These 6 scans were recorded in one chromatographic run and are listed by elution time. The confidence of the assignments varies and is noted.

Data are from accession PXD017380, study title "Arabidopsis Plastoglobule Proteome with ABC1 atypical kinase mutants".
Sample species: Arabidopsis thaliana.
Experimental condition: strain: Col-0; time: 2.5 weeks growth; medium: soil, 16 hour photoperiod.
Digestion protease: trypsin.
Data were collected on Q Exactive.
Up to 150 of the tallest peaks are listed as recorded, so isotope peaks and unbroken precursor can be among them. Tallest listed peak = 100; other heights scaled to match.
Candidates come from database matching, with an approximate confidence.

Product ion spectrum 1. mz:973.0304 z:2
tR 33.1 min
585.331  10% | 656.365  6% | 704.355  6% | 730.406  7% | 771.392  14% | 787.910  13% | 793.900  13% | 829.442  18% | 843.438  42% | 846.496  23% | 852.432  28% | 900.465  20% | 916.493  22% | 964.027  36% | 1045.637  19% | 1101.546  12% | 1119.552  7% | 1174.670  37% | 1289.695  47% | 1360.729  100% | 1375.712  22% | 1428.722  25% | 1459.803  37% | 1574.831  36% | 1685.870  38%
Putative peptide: LKEDVADEAKSEITGVIK
P(correct): 0.99
Molecular formula: C84H145N21O31
Precursor error: +2.4 ppm
Share of listed intensity explained: 87%
Observed mass: 1944.046 Da
Explained peaks: b5 = 585.331; b6 = 656.365; y14²⁺ = 730.406; b7 = 771.392; y15²⁺ = 787.910; b15²⁺ = 793.900; b16²⁺ = 843.438; y8 = 846.496; y16²⁺ = 852.432; y17²⁺ = 916.493; prec-H2O²⁺ = 964.027; y10 = 1045.637; y11 = 1174.670; y12 = 1289.695; y13 = 1360.729; b13 = 1428.722; y14 = 1459.803; y15 = 1574.831; b16 = 1685.870

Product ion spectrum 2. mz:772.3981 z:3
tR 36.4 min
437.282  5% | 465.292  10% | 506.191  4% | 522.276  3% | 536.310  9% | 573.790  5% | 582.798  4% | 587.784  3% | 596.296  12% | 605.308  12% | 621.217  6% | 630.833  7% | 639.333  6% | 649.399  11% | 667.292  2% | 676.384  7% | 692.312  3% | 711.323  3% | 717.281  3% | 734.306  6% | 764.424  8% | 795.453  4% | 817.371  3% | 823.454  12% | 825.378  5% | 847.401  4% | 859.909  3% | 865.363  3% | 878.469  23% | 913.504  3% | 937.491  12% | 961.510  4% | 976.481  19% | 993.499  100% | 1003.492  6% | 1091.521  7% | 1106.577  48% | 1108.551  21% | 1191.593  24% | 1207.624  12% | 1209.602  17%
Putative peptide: no confident match
Observed mass: 2314.172 Da

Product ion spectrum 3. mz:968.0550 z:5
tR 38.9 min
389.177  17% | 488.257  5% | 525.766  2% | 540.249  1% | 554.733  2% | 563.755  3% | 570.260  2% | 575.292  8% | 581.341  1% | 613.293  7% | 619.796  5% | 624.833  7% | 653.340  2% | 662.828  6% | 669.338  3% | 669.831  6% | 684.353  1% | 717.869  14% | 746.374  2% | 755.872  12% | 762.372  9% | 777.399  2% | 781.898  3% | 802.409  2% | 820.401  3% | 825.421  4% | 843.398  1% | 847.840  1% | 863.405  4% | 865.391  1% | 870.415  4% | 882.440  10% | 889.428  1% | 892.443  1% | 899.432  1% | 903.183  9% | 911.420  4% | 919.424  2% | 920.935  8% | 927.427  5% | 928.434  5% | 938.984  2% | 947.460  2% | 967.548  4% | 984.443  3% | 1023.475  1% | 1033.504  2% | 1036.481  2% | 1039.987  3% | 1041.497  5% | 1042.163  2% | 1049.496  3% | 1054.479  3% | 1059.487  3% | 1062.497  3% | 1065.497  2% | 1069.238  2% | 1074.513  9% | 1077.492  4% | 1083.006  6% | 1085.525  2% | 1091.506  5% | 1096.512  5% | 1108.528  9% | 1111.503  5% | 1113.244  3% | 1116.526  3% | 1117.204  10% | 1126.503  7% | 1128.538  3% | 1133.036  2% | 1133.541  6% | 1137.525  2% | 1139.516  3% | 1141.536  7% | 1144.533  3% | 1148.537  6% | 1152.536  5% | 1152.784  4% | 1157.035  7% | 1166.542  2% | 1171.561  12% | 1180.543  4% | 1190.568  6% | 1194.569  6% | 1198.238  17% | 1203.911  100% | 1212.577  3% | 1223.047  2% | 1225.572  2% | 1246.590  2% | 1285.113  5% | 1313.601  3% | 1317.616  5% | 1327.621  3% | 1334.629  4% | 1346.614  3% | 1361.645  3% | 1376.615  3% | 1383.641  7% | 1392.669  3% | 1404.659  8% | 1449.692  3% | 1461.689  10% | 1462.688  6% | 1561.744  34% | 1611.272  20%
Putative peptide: not identified
Observed mass: 4835.239 Da

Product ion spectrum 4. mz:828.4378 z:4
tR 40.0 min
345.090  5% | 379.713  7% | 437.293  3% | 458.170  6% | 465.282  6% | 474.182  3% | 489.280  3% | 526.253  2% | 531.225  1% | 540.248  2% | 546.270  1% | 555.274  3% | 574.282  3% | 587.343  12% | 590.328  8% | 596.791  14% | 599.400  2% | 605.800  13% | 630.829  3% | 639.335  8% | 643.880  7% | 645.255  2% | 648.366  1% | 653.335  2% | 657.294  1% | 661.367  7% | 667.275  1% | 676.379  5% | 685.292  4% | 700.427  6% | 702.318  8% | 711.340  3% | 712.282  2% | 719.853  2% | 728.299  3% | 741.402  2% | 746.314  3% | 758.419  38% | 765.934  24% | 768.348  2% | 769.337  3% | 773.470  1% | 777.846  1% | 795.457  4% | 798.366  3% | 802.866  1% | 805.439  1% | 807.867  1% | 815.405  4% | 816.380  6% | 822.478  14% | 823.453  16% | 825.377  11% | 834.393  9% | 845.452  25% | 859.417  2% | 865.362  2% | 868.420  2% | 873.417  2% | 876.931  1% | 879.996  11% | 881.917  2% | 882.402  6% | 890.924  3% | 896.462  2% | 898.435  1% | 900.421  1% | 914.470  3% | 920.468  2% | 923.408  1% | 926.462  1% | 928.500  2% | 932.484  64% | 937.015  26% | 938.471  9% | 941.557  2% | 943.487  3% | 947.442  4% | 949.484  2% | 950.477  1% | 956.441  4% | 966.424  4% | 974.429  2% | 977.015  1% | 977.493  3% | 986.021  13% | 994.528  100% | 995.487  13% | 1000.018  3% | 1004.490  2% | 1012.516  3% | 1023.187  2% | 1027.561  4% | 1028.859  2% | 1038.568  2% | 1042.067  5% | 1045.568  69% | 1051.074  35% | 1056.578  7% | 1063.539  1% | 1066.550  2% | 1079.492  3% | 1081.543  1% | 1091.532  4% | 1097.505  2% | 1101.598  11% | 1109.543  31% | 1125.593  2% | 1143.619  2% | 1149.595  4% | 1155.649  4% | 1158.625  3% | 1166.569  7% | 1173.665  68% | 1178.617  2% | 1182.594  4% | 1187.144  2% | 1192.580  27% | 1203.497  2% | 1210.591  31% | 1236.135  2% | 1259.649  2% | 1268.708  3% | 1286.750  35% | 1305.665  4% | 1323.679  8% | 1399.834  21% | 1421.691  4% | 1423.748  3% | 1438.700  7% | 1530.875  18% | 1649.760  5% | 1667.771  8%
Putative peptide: unidentified
Observed mass: 3309.722 Da

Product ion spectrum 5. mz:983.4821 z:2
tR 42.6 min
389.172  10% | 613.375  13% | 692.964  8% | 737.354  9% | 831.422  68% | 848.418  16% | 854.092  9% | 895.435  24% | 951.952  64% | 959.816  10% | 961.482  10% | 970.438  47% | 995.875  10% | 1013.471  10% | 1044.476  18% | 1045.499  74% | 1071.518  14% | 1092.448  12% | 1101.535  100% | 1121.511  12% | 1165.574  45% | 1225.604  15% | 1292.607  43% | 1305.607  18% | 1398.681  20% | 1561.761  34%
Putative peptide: no reliable match
Observed mass: 1964.950 Da

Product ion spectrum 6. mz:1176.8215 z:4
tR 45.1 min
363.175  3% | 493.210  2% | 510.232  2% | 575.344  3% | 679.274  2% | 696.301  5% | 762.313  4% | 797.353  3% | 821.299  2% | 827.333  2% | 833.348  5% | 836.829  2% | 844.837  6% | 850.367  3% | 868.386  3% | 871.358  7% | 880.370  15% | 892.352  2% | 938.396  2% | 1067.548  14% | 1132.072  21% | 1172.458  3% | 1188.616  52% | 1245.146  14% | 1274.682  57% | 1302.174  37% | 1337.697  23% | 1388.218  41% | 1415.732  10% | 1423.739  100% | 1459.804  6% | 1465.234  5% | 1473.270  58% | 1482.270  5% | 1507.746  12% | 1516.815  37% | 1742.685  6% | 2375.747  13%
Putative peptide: no peptide assigned
Observed mass: 4703.257 Da